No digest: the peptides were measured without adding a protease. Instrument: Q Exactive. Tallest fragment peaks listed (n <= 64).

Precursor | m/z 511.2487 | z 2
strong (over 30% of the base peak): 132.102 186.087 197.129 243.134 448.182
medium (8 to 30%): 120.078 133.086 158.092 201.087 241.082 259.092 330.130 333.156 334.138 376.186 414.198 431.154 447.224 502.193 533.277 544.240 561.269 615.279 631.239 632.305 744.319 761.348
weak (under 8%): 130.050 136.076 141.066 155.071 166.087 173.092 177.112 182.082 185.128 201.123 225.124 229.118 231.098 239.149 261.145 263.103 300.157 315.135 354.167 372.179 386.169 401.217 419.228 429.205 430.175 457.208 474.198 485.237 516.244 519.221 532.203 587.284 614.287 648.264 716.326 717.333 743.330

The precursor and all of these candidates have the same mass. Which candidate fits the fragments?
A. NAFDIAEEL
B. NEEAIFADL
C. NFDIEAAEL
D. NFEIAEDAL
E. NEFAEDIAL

Selected: A, NAFDIAEEL. Matched b and y ions per candidate: 8 for A, 1 for B, 3 for C, 1 for D and 1 for E.

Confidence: firm, 99%
Fragment annotation:
132.102	y1
261.145	y2
186.087	b2
333.156	b3
448.182	b4
561.269	b5
632.305	b6
761.348	b7
243.134	y2-H2O
372.179	y3-H2O
430.175	b4-H2O
431.154	b4-NH3
544.240	b5-NH3
615.279	b6-NH3
743.330	b7-H2O
744.319	b7-NH3
158.092	a2
173.092	int. AE-CO
185.128	int. IA
201.087	int. AE
201.123	int. DI-CO
229.118	int. DI
231.098	int. EE-CO
241.082	int. EE-H2O
259.092	int. EE
263.103	int. FD
300.157	int. DIA
330.130	int. AEE
334.138	int. AFD
376.186	int. FDI
447.224	int. AFDI